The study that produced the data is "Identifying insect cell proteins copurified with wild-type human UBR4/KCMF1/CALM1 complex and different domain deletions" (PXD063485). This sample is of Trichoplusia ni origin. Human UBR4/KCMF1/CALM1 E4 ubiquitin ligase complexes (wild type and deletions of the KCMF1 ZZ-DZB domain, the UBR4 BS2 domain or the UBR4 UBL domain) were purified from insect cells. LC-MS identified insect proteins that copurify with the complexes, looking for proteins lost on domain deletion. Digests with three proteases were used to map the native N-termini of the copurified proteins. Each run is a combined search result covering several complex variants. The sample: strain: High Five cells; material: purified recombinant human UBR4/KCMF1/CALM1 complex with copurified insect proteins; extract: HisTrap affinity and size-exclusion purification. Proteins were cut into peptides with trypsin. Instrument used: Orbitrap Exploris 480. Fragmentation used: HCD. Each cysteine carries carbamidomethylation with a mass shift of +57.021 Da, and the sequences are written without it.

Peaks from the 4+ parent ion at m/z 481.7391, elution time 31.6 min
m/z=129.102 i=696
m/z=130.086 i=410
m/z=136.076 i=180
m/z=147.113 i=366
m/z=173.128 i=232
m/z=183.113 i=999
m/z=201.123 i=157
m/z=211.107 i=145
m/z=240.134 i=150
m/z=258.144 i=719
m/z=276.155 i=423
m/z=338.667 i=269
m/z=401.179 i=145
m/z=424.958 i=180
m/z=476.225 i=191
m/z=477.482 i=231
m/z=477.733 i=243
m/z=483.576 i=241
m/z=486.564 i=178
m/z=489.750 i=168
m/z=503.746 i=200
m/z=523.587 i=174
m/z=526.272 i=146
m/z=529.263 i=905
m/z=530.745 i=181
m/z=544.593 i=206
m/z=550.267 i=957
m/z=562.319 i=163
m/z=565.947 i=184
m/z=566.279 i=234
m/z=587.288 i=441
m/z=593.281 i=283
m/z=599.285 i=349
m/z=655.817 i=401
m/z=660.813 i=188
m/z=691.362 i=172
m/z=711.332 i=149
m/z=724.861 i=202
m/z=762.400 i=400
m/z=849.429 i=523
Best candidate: (pyro)-EVQHLRTCIEERDEK [low]
Precursor neutral mass: 1922.927 Da
Peak assignments: 147.113 -> y1, 276.155 -> y2, 338.667 -> y5(2+), 724.861 -> y11(2+), 483.576 -> y11(3+), 529.263 -> y12(3+), 211.107 -> b2, 476.225 -> b4, 503.746 -> b8(2+), 550.267 -> b13(3+), 593.281 -> b14(3+), 129.102 -> y1-H2O, 130.086 -> y1-NH3, 258.144 -> y2-H2O, 530.745 -> y8-H2O(2+), 183.113 -> a2, 477.482 -> precursor-NH3(4+), 401.179 -> int. ERD, 477.733 -> precursor-NH3(4+)+i